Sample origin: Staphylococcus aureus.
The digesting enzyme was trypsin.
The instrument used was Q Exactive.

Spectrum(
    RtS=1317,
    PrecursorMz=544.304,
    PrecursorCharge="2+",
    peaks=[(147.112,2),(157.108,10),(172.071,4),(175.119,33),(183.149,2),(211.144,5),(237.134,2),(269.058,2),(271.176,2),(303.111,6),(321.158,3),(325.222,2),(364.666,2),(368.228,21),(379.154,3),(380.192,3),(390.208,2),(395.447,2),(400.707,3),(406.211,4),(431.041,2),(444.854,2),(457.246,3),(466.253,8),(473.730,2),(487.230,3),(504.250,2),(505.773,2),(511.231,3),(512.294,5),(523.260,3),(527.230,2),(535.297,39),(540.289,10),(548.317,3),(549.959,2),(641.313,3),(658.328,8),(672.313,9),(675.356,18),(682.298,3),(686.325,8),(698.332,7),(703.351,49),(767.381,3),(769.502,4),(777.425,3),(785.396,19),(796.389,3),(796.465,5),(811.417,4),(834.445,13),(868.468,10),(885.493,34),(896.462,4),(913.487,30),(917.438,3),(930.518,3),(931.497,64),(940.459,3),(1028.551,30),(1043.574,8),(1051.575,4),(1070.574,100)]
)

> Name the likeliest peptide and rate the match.
RPGTGAYPLR
Certainty: confident

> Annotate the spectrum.
157.108: y(1)-H2O, 175.119: y(1), 183.149: int. PL-CO, 211.144: int. PL, 237.134: b(2)-NH3, 271.176: y(2)-NH3, 368.228: y(3)-NH3, 400.707: b(8)^2+, 457.246: b(9)^2+, 466.253: y(9)^2+, 512.294: a(6), 523.260: b(6)-NH3, 535.297: precursor-H2O^2+, 540.289: b(6), 548.317: y(4), 675.356: a(7), 686.325: b(7)-NH3, 703.351: b(7), 777.425: y(7), 834.445: y(8), 885.493: a(9), 896.462: b(9)-NH3, 913.487: b(9), 931.497: y(9)
Looks chimeric with: NGMLEHMQK (2+), giving 147.112: y(1), 172.071: b(2), 303.111: b(3), 406.211: y(3), 672.313: y(5), 682.298: b(6), 785.396: y(6)